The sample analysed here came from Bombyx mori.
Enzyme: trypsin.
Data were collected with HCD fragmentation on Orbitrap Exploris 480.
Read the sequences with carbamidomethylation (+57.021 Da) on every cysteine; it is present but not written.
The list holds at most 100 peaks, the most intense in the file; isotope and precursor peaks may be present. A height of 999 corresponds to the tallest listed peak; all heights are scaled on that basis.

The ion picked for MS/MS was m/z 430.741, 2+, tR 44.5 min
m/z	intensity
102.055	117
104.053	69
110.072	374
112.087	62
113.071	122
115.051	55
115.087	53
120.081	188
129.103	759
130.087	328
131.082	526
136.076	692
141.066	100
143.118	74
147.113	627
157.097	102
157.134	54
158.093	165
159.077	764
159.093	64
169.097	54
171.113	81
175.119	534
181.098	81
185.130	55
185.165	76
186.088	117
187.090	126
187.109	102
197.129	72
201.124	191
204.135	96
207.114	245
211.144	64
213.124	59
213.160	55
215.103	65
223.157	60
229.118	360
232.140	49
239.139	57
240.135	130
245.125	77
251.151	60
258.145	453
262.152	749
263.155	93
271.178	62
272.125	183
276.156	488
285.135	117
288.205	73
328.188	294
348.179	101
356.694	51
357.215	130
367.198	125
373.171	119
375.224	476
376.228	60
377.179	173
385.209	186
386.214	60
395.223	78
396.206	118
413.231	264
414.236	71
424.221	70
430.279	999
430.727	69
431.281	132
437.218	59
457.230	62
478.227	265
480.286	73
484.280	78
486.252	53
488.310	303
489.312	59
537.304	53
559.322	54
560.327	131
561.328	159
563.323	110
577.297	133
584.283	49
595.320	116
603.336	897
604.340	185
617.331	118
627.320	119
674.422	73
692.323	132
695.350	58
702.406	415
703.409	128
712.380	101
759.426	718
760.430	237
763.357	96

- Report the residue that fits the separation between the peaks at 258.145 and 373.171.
  It works out to 115.026, which fits aspartate (D) (residue mass 115.027).

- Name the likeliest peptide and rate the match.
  {"TGVDIVEK": "99%"}

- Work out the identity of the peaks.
  102.055 imm(E)
129.103 y1-H2O
130.087 y1-NH3
131.082 a2
141.066 b2-H2O
147.113 y1
159.077 b2
240.135 b3-H2O
258.145 b3
272.125 internal GVD
276.156 y2
328.188 internal VDI
357.215 y3-H2O
373.171 b4
375.224 y3
376.228 y3 iso1
385.209 internal GVDI
386.214 internal GVDI iso1
457.230 internal DIVE
486.252 b5
488.310 y4
489.312 y4 iso1
603.336 y5
604.340 y5 iso1
702.406 y6
703.409 y6 iso1
759.426 y7
760.430 y7 iso1

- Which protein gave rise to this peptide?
  Nesprin-1 (A0A8R2LZE5), residues 16227 to 16234 (shared; other genes: 8).